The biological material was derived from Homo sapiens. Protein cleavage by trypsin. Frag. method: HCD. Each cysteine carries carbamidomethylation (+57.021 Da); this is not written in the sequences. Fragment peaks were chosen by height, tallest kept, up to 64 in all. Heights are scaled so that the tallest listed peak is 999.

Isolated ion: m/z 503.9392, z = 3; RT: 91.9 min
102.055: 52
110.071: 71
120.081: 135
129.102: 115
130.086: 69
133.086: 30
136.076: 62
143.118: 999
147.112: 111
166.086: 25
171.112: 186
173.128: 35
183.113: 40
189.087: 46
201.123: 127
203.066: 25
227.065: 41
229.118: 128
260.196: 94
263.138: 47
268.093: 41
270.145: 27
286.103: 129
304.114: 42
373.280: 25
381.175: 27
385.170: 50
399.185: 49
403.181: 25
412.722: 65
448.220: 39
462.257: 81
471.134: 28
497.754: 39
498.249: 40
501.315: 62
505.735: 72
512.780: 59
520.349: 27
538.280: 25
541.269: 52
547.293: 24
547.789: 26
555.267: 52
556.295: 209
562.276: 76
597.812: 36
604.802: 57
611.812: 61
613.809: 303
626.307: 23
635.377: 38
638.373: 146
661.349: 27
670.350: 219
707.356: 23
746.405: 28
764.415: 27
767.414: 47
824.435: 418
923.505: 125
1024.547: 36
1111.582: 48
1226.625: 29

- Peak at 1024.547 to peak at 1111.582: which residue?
  The residue matching the gap of 87.035 is serine (S), residue mass 87.032.

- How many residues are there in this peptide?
  14 amino acid residues.

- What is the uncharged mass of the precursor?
  Applying (m/z − 1.00728) × 3 yields 1508.796 Da.

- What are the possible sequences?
  #1 GIIDSTVGEHRQVV (99%)

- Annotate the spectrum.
  imm(E) at 102.06; imm(H) at 110.07; a2 at 143.12; b2 at 171.11; internal TV-CO at 173.13; internal TV-H2O at 183.11; internal ST at 189.09; internal TV at 201.12; internal DS at 203.07; internal ID at 229.12; internal DST-H2O at 286.10; internal DST at 304.11; internal DSTV at 403.18; y7++ at 412.72; y8++ at 462.26; y4 at 501.32; y9++ at 512.78; y10-H2O++ at 547.29; y10++ at 556.30; y11-H2O++ at 604.80; y11++ at 613.81; y5 at 638.37; y12-H2O++ at 661.35; y12++ at 670.35; y6 at 767.41; y7 at 824.44; y8 at 923.51; y9 at 1024.55; y10 at 1111.58

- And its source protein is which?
  Plasma membrane calcium-transporting ATPase 4 (ATP2B4, P23634), residues 767 to 780.

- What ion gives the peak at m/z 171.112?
  The ion observed at m/z 171.112 is b2. It represents the first 2 residues (GI), charge 1+.

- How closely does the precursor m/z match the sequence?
  The calculated value is m/z 503.9388, and the resulting error is +0.7 ppm.

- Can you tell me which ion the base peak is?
  At m/z 143.118 the ion is a2, which denotes the first 2 residues (GI), charge 1+, minus CO.